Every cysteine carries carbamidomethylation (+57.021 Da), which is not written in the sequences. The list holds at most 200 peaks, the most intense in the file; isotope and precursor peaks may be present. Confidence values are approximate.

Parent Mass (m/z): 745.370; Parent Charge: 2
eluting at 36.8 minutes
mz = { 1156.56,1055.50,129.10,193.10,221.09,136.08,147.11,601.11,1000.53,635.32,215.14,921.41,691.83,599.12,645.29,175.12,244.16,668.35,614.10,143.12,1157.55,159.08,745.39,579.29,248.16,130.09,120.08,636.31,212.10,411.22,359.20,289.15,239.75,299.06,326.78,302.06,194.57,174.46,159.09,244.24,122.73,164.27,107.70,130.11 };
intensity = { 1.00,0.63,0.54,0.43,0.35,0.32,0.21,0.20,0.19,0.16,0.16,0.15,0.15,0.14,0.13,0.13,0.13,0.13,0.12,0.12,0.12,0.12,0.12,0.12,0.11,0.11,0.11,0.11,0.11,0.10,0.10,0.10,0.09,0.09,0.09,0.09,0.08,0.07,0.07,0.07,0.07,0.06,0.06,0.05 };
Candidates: {"GYITGSGWKEYTK": 0.99}
Mods: none
Molecular formula: C69H100N16O21
Monoisotopic mass: 1488.7249 Da
Share of listed intensity explained: 62%
Measured neutral mass: 1488.725 Da
Stretches of unproven order: G1-Y2, G5-G7, K9-E10
Matched peaks:
y1-H2O: 129.10
y1-NH3: 130.09
y1-H2O M+1: 130.11
Imm-Y: 136.08
y1: 147.11
int. TG: 159.08
Imm-W: 159.09
a2: 193.10
int. IT: 215.14
b2: 221.09
y2: 248.16
y3: 411.22
y11^2: 635.32
b7: 636.31
y5: 668.35
y9: 1055.50
y10: 1156.56
y10 M+1: 1157.55

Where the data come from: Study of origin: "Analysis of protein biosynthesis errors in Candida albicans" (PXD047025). Species sampled: Candida albicans. Recorded for this sample: strain: T0; genotype: wild type; material: cells; medium: YPD; time: exponential phase (OD 1.0-1.5). The enzyme used for digestion was trypsin. Measured on Q Exactive.